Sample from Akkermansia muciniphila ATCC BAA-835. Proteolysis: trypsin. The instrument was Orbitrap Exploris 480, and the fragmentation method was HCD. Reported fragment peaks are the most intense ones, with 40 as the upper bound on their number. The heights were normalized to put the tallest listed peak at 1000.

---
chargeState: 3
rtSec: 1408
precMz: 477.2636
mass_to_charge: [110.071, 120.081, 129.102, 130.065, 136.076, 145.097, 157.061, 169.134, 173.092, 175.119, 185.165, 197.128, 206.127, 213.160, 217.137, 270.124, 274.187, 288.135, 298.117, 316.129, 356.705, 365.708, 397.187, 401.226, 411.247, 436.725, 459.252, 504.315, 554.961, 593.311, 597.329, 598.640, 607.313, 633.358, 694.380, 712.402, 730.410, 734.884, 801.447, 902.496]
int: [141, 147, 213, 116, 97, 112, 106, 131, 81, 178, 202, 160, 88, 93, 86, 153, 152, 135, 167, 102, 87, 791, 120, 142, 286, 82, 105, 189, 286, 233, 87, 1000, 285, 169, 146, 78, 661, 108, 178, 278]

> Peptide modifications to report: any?
No, none.

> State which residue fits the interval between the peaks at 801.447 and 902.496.
Gap of 101.049 observed, consistent with residue mass 101.048 for threonine (T).

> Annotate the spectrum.
504.315 is y5, 633.358 is y6, 730.410 is y7, 365.708 is y7++, 801.447 is y8, 401.226 is y8++, 902.496 is y9, 316.129 is b2, 129.102 is y1-H2O, 712.402 is y7-H2O, 356.705 is y7-H2O++, 298.117 is b2-H2O, 397.187 is b3-H2O, 288.135 is a2

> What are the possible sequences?
1) EWVITAPEGTKAK [0.99]